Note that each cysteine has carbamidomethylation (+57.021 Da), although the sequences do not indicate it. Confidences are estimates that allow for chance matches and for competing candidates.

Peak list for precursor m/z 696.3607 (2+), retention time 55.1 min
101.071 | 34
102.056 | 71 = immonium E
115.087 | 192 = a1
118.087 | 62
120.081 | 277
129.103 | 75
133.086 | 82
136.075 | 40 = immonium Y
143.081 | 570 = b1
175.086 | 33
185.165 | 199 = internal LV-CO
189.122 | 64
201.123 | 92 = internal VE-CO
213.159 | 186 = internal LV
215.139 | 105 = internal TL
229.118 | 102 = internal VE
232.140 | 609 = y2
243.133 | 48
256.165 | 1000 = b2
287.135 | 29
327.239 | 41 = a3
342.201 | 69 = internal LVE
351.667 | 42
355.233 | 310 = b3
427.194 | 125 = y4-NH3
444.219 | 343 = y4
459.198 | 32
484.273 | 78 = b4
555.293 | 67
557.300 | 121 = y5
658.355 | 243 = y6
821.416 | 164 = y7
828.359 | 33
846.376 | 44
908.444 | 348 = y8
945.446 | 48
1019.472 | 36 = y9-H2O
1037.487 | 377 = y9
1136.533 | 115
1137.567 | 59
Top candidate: [Carbamyl]-VLVESYTLPDGR - 0.99
Monoisotopic mass: 1390.7092 Da
Precursor error: -1.7 ppm
Matched intensity: 83%
Bonds covered: 9 of 11
Protein's organism: Homo sapiens
Precursor neutral mass: 1390.707 Da
Order not shown by the fragments: P9-D10, G11-R12

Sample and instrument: Derived from Homo sapiens. Sample details: material: lung tissue; clinical group: lung squamous cell carcinoma tumor; method: label-free LC-MS/MS, Q Exactive, basic reversed-phase fractionation; fraction: bRPLC fraction 03. MS/MS fragmentation: HCD.